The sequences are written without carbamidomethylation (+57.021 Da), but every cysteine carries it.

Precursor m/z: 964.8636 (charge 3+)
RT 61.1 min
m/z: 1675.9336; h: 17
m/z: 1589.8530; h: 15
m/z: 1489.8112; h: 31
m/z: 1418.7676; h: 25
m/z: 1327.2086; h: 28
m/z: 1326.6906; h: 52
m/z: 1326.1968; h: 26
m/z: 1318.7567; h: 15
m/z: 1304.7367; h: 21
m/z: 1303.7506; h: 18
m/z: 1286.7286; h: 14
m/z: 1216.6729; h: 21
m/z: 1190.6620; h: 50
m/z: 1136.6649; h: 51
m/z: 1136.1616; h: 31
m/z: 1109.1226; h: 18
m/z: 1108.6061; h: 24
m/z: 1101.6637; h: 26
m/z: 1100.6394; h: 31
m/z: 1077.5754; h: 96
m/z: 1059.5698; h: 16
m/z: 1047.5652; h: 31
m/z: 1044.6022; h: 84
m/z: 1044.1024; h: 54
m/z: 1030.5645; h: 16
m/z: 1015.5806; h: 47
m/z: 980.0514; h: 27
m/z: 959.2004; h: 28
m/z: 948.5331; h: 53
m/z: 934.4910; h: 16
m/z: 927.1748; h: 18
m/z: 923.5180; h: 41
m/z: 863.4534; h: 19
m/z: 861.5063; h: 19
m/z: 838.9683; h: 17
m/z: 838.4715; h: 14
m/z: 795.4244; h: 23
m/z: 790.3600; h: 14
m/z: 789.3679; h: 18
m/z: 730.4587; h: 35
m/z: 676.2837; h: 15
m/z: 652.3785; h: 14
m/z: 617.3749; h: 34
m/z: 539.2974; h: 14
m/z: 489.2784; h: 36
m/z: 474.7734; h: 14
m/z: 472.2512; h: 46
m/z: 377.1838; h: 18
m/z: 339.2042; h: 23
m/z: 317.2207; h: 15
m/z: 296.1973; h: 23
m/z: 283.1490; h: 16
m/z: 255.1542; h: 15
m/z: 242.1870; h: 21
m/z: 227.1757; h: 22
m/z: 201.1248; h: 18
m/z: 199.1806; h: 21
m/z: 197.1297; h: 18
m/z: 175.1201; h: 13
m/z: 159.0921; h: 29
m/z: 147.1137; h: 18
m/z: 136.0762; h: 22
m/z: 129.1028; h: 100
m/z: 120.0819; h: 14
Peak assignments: y1 (175.1201); y4 (489.2784); y5 (617.3749); y6 (730.4587); y7 (861.5063); y8 (948.5331); y8^2+ (474.7734); y9 (1077.5754); y9^2+ (539.2974); y10 (1190.6620); y11 (1303.7506); y11^2+ (652.3785); y12 (1418.7676); y13 (1489.8112); y15 (1675.9336); y15^2+ (838.4715); y17^2+ (923.5180); y18^2+ (980.0514); y19^2+ (1015.5806); y20^2+ (1108.6061); y24^2+ (1326.1968); y25^3+ (927.1748); b2 (242.1870); b7 (863.4534); b8 (934.4910); b9 (1047.5652); b15 (1589.8530); b15^2+ (795.4244); y4-NH3 (472.2512); y9-H2O (1059.5698); y11-NH3 (1286.7286); precursor-NH3^3+ (959.2004); internal-LI-CO (199.1806); internal-LS (201.1248); internal-LI (227.1757); Y immonium (136.0762); W immonium (159.0921); y15^2+ 13C (838.9683); y24^2+ 13C (1326.6906)
Likeliest peptide: LKGYTNWAIGLSVADLIESMLKNLSR, probability 99%
Modifications: none | Molecular formula: C130H214N34O38S | Monoisotopic mass: 2891.5579 Da | Error: +3.8 ppm | Explained intensity: 60% | Organism: Homo sapiens | Measured neutral mass: 2891.569 Da | Residues the ladder does not order: G3-N6, G10-L11, S12-V13, N23-S25

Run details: In terms of species, the sample is from Homo sapiens. Enzyme used for proteolysis: trypsin. Fragmentation type: HCD.